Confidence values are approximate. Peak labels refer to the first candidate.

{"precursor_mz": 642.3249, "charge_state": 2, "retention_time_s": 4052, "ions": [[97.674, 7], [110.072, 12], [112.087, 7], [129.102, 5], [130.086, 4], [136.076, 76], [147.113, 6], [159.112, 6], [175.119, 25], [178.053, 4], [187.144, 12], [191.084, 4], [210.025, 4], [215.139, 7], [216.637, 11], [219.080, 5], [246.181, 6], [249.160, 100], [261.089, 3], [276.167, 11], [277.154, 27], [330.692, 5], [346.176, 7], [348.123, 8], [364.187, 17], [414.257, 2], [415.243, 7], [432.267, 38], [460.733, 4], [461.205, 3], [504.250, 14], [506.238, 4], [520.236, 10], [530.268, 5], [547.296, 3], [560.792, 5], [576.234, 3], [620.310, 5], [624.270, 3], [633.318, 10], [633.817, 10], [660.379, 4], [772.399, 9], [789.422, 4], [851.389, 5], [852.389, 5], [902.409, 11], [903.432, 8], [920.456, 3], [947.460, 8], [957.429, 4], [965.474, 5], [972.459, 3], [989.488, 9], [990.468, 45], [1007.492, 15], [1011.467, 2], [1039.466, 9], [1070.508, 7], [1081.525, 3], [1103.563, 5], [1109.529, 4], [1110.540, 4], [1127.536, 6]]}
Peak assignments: 175.119 (y1+), 276.167 (y2+), 432.267 (y3+), 547.296 (y4+), 660.379 (y5+), 330.692 (y5++), 789.422 (y6+), 920.456 (y7+), 460.733 (y7++), 1007.492 (y8+), 504.250 (y8++), 560.792 (y9++), 277.154 (b2+), 364.187 (b3+), 624.270 (b5+), 1109.529 (b9+), 414.257 (y3-H2O+), 415.243 (y3-NH3+), 530.268 (y4-NH3+), 772.399 (y6-NH3+), 903.432 (y7-NH3+), 989.488 (y8-H2O+), 346.176 (b3-H2O+), 990.468 (b8-H2O+), 249.160 (a2+), 633.318 (prec-H2O++), 633.817 (prec-NH3++), 191.084 (internal-SM-CO), 219.080 (internal-SM), 261.089 (internal-ME), 348.123 (internal-SME), 461.205 (internal-ISME), 112.087 (imm(R-NH3)), 136.076 (imm(Y)), 1110.540 (b9+ 13C)
Best match: YISMEIDRTR (confidence 0.99)
PTMs: none
Matched intensity: 74%
Source protein: Fungal lipase-type domain-containing protein (LtaPh_3521900, A0A640KYU5)
Location: 90-99
Protein's organism: Leishmania tarentolae
Neutral mass: 1282.635 Da
Residues the ladder does not order: none

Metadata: Species in the dataset: Leishmania tarentolae and Trypanosoma cruzi cruzi. Digestion protease: trypsin. MS/MS on Q Exactive, fragmentation by HCD.